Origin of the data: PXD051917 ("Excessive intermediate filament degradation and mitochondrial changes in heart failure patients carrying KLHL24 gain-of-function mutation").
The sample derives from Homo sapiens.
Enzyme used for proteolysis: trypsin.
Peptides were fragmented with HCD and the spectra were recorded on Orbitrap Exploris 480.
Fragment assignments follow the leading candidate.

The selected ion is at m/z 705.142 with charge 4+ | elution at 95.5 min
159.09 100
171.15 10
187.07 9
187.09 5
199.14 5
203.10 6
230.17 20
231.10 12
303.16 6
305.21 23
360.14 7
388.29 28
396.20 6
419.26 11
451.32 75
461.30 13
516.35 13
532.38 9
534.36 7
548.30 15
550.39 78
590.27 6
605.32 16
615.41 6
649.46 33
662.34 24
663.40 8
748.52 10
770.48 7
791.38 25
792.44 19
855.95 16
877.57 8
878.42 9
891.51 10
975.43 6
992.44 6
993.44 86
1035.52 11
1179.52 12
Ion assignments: 451.32 = y1 | 550.39 = y2 | 649.46 = y3 | 748.52 = y4 | 877.57 = y5 | 770.48 = y8 2+ | 419.26 = b1 | 548.30 = b2 | 605.32 = b3 | 662.34 = b4 | 791.38 = b5 | 878.42 = b6 | 993.44 = b7 | 1179.52 = b8 | 855.95 = b10 2+ | 1035.52 = b13 2+ | 532.38 = y2-H2O | 975.43 = b7-H2O | 171.15 = internal VV-CO | 187.07 = internal EG | 199.14 = internal VV | 203.10 = internal TE-CO | 231.10 = internal TE | 360.14 = internal TEE | 516.35 = internal K[+304.2071]T-H2O | 534.36 = internal K[+304.2071]T | 663.40 = internal K[+304.2071]TE | 792.44 = internal K[+304.2071]TEE | 159.09 = imm. W | 305.21 = intact tag
Possible peptides: {"[+304.2071]-NEGGESDWVK[+304.2071]TEEVVVK[+304.2071]": "99%"}
Modifications: a TMTpro tag on the N-terminus, a TMTpro tag on K10 and a TMTpro tag on K17
Explained intensity: 86%
Source protein: Titin (TTN, Q8WZ42)
Protein positions: 19106-19122
Order taken from the database: T11-E12